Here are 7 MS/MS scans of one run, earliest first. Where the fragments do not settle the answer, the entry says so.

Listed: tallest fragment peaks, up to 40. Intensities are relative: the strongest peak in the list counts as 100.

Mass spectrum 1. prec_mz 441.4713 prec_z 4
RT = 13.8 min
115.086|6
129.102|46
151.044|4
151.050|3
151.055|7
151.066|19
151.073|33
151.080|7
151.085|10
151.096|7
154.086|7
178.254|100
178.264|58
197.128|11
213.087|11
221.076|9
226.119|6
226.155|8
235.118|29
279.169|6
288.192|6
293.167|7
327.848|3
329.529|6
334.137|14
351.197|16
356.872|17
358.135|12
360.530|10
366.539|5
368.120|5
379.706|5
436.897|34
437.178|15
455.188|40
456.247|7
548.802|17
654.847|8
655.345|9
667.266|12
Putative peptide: not identified

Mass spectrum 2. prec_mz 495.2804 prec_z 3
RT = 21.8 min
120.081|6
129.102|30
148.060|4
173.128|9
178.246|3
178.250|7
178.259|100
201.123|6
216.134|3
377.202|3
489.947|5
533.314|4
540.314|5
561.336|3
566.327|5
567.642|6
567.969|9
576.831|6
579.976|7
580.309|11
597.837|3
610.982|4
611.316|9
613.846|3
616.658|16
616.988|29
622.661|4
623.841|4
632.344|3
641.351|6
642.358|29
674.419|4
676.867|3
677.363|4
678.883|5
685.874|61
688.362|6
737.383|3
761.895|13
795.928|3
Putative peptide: LSGFSFKKNKKEA
Certainty: fairly confident
Competing matches: nothing close
Cleavages seen: 4 of 12
Taxon: Homo sapiens
Residues whose order the peaks leave open: S5-A13
Ions assigned:
120.081|6 F immonium
129.102|30 none
148.060|4 none
173.128|9 a2
178.246|3 none
178.250|7 none
178.259|100 none
201.123|6 b2
216.134|3 none
377.202|3 none
489.947|5 none
533.314|4 none
540.314|5 y9++
561.336|3 none
566.327|5 none
567.642|6 none
567.969|9 none
576.831|6 none
579.976|7 none
580.309|11 none
597.837|3 none
610.982|4 none
611.316|9 none
613.846|3 y10++
616.658|16 none
616.988|29 none
622.661|4 none
623.841|4 none
632.344|3 none
641.351|6 none
642.358|29 y11++
674.419|4 none
676.867|3 y12-H2O++
677.363|4 y12-NH3++
678.883|5 none
685.874|61 y12++
688.362|6 none
737.383|3 none
761.895|13 none
795.928|3 none

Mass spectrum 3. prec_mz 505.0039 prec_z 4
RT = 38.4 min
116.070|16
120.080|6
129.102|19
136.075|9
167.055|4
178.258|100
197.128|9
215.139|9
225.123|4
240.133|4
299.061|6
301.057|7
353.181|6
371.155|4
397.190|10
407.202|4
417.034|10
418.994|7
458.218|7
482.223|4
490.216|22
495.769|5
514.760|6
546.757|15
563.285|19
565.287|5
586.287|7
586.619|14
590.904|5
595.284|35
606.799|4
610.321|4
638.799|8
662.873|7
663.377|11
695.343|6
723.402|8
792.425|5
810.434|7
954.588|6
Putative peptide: ELQEKLSPLGEEM(+15.99)RDRA
Certainty: fairly confident
Competing matches: nothing close
Cleavages seen: 5 of 16
Taxon: Homo sapiens
Residues whose order the peaks leave open: E1-K5, G10-A17
Ions assigned:
116.070|16 none
120.080|6 none
129.102|19 none
136.075|9 none
167.055|4 none
178.258|100 none
197.128|9 none
215.139|9 a2
225.123|4 b2-H2O
240.133|4 none
299.061|6 none
301.057|7 none
353.181|6 b3-H2O
371.155|4 none
397.190|10 none
407.202|4 none
417.034|10 none
418.994|7 none
458.218|7 y8-CH4SO++
482.223|4 b4-H2O
490.216|22 y8++
495.769|5 none
514.760|6 y9-CH4SO++
546.757|15 y9++
563.285|19 y10-CH4SO++
565.287|5 none
586.287|7 none
586.619|14 none
590.904|5 none
595.284|35 y10++
606.799|4 y11-CH4SO++
610.321|4 b5-H2O
638.799|8 y11++
662.873|7 none
663.377|11 none
695.343|6 y12++
723.402|8 b6-H2O
792.425|5 none
810.434|7 b7-H2O
954.588|6 none

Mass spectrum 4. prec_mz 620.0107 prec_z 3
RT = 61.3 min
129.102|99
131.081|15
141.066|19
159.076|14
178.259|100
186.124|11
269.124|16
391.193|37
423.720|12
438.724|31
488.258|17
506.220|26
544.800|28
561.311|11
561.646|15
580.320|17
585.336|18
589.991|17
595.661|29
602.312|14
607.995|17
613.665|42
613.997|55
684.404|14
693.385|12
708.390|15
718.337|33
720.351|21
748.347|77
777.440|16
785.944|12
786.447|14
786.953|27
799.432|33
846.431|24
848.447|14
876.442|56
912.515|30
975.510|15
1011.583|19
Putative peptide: not identified

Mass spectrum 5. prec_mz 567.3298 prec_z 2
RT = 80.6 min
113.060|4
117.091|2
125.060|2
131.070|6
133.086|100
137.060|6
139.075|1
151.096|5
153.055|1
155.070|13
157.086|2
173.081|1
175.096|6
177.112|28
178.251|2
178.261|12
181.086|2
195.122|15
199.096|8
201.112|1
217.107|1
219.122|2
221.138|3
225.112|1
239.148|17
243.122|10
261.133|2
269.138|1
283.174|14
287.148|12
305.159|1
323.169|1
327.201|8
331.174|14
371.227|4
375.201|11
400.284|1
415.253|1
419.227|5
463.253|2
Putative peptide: no peptide assigned

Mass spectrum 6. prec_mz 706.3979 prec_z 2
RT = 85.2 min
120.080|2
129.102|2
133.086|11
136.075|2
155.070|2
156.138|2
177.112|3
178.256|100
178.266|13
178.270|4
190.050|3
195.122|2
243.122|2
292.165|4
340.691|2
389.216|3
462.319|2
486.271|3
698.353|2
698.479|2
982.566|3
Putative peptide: unknown

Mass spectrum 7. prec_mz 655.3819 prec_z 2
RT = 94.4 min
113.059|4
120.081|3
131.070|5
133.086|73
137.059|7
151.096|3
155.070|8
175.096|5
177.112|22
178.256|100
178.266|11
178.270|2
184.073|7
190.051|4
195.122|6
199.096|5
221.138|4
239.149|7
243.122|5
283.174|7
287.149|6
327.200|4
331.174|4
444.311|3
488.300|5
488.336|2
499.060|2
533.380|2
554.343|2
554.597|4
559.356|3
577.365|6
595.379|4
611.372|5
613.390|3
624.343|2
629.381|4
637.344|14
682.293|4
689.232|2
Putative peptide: unassigned

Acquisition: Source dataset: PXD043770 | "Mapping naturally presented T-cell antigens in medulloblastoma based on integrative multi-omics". Sample species: Homo sapiens. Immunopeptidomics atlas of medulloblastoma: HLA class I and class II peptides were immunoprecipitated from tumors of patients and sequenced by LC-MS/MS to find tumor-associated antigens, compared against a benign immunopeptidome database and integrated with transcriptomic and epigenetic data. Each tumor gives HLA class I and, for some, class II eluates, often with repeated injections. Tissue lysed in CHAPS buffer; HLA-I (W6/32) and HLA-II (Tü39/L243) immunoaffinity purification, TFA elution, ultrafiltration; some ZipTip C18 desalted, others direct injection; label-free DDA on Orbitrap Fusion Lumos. Conditions of this sample: material: brain tumor tissue; clinical group: medulloblastoma; extract: HLA class II immunoprecipitation (Tü39 and L243). The peptides were measured without protease digestion. The fragmentation method was HCD, and the measurements were made on Orbitrap Fusion Lumos.